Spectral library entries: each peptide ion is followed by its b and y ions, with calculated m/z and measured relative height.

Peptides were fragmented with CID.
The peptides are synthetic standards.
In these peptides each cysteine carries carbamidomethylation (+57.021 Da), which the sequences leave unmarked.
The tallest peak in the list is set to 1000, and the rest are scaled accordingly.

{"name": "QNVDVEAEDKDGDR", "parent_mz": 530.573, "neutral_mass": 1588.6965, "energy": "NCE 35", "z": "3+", "masses": [175.119,295.648,347.167,353.162,453.202,462.194,517.723,567.257,624.771,674.305,708.300,731.326,885.395], "heights": [59,59,59,88,382,59,765,294,1000,294,29,59,59], "assignment": ["y1","y5^2+","y3","y6^2+","y8^2+","y4","y9^2+","y10^2+","y11^2+","y12^2+","b13^2+","y13^2+","b8"]}

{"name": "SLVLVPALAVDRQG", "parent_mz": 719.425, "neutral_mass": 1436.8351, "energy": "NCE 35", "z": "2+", "masses": [300.192,360.199,413.276,463.756,475.226,512.344,513.291,569.833,574.294,609.397,617.880,619.367,645.331,680.434,681.909,758.416,793.518,864.555,926.505,963.624,1025.574,1078.651,1138.658,1234.752], "heights": [60,40,160,20,140,340,100,20,200,20,60,80,200,40,360,40,80,140,1000,100,100,40,60,140], "assignment": ["b3","y3","b4","y9^2+","y4","b5","y10^2+","y11^2+","y5","b6","b12^2+","y12^2+","y6","b7","b13^2+","y7","b8","b9","y9","b10","y10","b11","y11","b12"]}

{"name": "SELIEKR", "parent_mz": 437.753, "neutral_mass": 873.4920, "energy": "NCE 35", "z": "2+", "masses": [175.119,217.082,273.174,303.214,330.166,394.237,432.257,443.250,545.341,572.293,658.425,700.388], "heights": [140,360,10,450,1000,80,260,20,430,90,410,20], "assignment": ["y1","b2","y4^2+","y2","b3","y6^2+","y3","b4","y4","b5","y5","b6"]}

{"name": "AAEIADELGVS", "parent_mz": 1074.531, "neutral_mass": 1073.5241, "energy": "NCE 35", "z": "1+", "masses": [571.272,700.315,813.399,870.420,969.489], "heights": [20,70,160,230,1000], "assignment": ["b6","b7","b8","b9","b10"]}

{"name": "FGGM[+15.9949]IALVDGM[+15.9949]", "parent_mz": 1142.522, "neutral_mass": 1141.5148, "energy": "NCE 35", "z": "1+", "masses": [409.154,437.170,522.238,550.254,593.275,621.291,706.359,734.375,805.428,881.411,920.455,938.432,977.476,995.454], "heights": [10,10,40,100,180,110,400,80,1000,10,570,40,220,30], "assignment": ["b4","y4","b5","y5","b6","y6","b7","y7","b8","y8","b9","y9","b10","y10"]}

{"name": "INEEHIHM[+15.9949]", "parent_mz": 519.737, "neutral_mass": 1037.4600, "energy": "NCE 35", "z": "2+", "masses": [166.053,228.134,277.131,303.112,341.652,357.177,406.174,416.196,437.214,463.195,486.219,553.255,623.278,682.298,736.362,811.340,873.421,925.383], "heights": [30,380,130,440,60,230,180,190,120,1000,150,190,350,180,380,720,370,140], "assignment": ["y1","b2","y4^2+","y2","y5^2+","b3","y6^2+","y3","b7^2+","y7^2+","b4","y4","b5","y5","b6","y6","b7","y7"]}

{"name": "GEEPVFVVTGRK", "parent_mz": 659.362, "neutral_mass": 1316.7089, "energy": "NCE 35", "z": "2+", "masses": [316.114,360.235,403.748,413.167,453.282,461.283,501.808,512.235,560.352,566.330,586.309,630.851,758.372,806.488,857.440,905.557,958.488,1002.609,1131.652,1171.611], "heights": [30,50,40,10,20,160,1000,60,310,380,10,40,110,350,70,50,30,300,20,30], "assignment": ["b3","y3","y7^2+","b4","y8^2+","y4","y9^2+","b5","y5","y10^2+","b11^2+","y11^2+","b7","y7","b8","y8","b9","y9","y10","b11"]}

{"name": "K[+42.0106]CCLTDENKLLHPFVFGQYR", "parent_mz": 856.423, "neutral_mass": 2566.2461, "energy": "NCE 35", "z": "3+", "masses": [331.143,491.174,507.264,523.262,575.793,596.260,604.258,632.335,652.802,670.331,688.877,705.306,709.344,752.925,769.399,777.874,809.946,820.333,826.400,874.468,899.934,916.468,931.981,949.375,982.505,1013.520,1023.003,1039.047,1063.418,1115.543,1119.062,1150.579,1191.513,1197.074,1199.078,1263.663,1304.597,1376.747,1417.681,1554.740], "heights": [80,90,70,50,60,20,50,20,20,120,30,20,30,20,170,530,100,90,90,130,30,80,170,70,360,1000,20,250,20,20,570,210,20,20,120,60,20,30,110,60], "assignment": ["b2","b3","y8^2+","y4","y9^2+","b9^2+","b4","y10^2+","b10^2+","y5","y11^2+","b5","b11^2+","y12^2+","y6","b12^2+","y13^2+","b6","b13^2+","y14^2+","b14^2+","y7","y15^2+","b7","y16^2+","y8","b16^2+","y17^2+","b8","b18^2+","y18^2+","y9","b9","b19^2+","y19^2+","y10","b10","y11","b11","b12"]}